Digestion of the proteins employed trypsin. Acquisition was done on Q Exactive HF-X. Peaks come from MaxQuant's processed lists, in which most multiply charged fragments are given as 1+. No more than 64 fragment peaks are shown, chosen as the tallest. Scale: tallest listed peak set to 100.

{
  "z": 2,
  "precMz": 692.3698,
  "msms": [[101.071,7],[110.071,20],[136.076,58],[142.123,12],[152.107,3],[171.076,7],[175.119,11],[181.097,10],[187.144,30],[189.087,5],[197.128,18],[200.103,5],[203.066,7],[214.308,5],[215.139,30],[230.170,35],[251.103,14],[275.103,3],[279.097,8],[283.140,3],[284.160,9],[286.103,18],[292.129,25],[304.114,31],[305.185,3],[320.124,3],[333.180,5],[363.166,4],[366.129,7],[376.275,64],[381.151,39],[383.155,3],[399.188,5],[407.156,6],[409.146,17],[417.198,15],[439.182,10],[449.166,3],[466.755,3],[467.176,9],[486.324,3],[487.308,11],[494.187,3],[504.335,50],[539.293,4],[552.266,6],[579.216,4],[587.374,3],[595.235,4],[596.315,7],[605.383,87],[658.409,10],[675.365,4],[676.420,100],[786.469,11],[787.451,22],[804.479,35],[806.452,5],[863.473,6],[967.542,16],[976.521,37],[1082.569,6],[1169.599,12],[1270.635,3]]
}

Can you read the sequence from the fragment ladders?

Precursor: m/z 692.3698; charge: 2+; neutral mass: 1382.725 Da.

In the y series, reading runs from the C-terminus and begins at water plus a proton (19.018):
y1 376.275: +357.257 = K(+229.16)
y2 504.335: +128.060 = Q
y3 605.383: +101.048 = T
y4 676.420: +71.037 = A
y5 804.479: +128.059 = Q
y6 967.542: +163.063 = Y
y7 1082.569: +115.027 = D
y8 1169.599: +87.030 = S
Subtracting the last y ion from MH+: 214.13 = maybe L/I + T; order not shown

With a proton (1.007) as the starting point, the b ladder from the N-terminus reads:
b2 215.139: +214.132 = maybe L/I + T; order not shown
b4 417.198: +202.059 = maybe A + M, or D + S; order not shown

Together the steps give (214.132 Da)SDYQATQK[+229.1629], with each open stretch written as its mass.

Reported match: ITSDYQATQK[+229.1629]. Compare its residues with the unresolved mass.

214.132: IT, 214.132 by calculation
Total: 1382.724 Da calculated, 1382.725 Da from the precursor.

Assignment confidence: 0.99
Peaks accounted for: {"Q immonium": 101.071, "Y immonium": 136.076, "int TS-18": 171.076, "a2": 187.144, "int TS": 189.087, "b2-18": 197.128, "int QA": 200.103, "int SD": 203.066, "b2": 215.139, "whole tag": 230.170, "int DY-28": 251.103, "int DY": 279.097, "b3-18": 284.160, "int TSD-18": 286.103, "int YQ": 292.129, "int TSD": 304.114, "int YQA": 363.166, "int SDY": 366.129, "y1": 376.275, "b4-18": 399.188, "int DYQ": 407.156, "b4": 417.198, "int TSDY": 467.176, "y2-18": 486.324, "y2-17": 487.308, "int SDYQ": 494.187, "y2": 504.335, "y3-18": 587.374, "y3": 605.383, "y4-18": 658.409, "y4": 676.420, "y5-18": 786.469, "y5-17": 787.451, "y5": 804.479, "y6": 967.542, "y7": 1082.569, "y8": 1169.599}